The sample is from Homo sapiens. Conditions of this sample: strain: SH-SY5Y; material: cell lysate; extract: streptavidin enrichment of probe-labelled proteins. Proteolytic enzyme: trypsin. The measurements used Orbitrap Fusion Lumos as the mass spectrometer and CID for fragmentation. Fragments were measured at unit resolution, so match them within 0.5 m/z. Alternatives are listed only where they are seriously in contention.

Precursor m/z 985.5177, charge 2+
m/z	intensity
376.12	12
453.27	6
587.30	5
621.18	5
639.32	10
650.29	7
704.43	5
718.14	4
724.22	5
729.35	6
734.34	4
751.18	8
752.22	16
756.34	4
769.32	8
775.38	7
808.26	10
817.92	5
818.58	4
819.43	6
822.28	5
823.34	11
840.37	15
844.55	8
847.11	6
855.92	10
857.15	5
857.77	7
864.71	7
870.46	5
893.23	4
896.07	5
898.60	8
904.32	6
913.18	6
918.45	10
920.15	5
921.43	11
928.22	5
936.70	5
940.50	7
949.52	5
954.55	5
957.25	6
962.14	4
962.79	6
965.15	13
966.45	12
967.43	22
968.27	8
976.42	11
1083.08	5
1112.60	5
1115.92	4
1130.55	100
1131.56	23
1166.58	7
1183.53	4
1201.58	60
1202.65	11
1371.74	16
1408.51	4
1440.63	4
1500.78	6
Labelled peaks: {"376.12": "y1", "453.27": "b4-NH3", "639.32": "b6-NH3", "751.18": "y13^2+ or b7-H2O", "752.22": "b7-NH3", "769.32": "b7", "775.38": "y6", "808.26": "y14^2+", "822.28": "b8-H2O", "823.34": "b8-NH3", "840.37": "b8", "855.92": "y15-H2O^2+", "904.32": "y7", "921.43": "y16^2+", "976.42": "prec-H2O^2+", "1112.60": "y9-H2O", "1130.55": "y9", "1131.56": "y9 13C", "1183.53": "y10-H2O", "1201.58": "y10", "1202.65": "y10 13C", "1371.74": "y12", "1408.51": "b14", "1500.78": "y13"}
Putative IDs:
1. QLIDEGIAPEEGGVDAK[+229.1629] [99%]
Modifications: a TMT 6/10/11-plex tag on K17
Molecular formula: C82[13C]4H141N20[15N]O31
Precursor mass error: +0.1 ppm
Matched intensity: 60%
Bonds covered: 10 of 16
Protein: Zinc finger C3HC-type protein 1 (ZC3HC1, Q86WB0)
Position in protein: 34-50
Species: Homo sapiens
Observed mass: 1969.021 Da
Residues the ladder does not order: G6-I7, P9-E10, G12-V14, D15-A16